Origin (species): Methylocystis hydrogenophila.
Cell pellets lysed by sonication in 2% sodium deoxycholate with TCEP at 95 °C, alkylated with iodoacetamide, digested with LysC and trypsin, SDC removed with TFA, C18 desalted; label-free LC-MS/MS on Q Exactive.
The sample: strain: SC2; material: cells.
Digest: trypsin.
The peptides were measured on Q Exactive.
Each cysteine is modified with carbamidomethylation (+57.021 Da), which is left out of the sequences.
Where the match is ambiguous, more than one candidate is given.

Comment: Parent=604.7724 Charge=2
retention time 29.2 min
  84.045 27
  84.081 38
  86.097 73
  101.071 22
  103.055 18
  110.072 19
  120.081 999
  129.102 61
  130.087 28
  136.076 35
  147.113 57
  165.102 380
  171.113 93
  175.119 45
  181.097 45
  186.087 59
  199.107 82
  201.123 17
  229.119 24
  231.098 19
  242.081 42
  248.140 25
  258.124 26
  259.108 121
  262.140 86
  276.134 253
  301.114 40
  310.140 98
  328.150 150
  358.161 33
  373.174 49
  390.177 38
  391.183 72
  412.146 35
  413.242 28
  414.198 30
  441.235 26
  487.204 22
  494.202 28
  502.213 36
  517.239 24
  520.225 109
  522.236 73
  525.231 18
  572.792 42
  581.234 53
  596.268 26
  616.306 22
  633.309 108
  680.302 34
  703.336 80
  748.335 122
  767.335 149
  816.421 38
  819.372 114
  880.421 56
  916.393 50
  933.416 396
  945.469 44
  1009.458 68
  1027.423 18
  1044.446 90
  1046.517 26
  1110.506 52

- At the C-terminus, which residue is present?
  It is lysine (K).

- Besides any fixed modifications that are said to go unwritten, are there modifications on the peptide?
  None to report.

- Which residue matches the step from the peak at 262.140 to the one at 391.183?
  Peak-to-peak difference 129.043; matches glutamate (E), residue mass 129.043.

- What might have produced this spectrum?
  {"FQNADIEEDK": "confident"}

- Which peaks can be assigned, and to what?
  imm. E-H2O 84.045; imm. K-NH3 84.081; imm. L/I 86.097; imm. Q 101.071; imm. F 120.081; y1-H2O 129.102; y1-NH3 130.087; y1 147.113; internal NA 186.087; internal DI-CO 201.123; internal DI 229.119; a2 248.140; b2-H2O 258.124; b2-NH3 259.108; y2 262.140; b2 276.134; internal NAD 301.114; internal DIE 358.161; y3-H2O 373.174; b3 390.177; y3 391.183; internal NADI 414.198; internal DIEE 487.204; y4-H2O 502.213; y4 520.225; y9-H2O^2+ 522.236; y5 633.309; y6 748.335; y7 819.372; y8-NH3 916.393; y8 933.416

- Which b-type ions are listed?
  b2 and b3.

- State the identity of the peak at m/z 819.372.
  The m/z 819.372 peak is y7, meaning the last 7 residues (ADIEEDK), charge 1+.

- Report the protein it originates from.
  NfeD-like C-terminal domain-containing protein (F7D13_10310, A0ABX6EIY3, Methylocystis rosea), residues 81 to 90.

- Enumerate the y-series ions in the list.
  y1, y2, y3, y4, y5, y6, y7 and y8.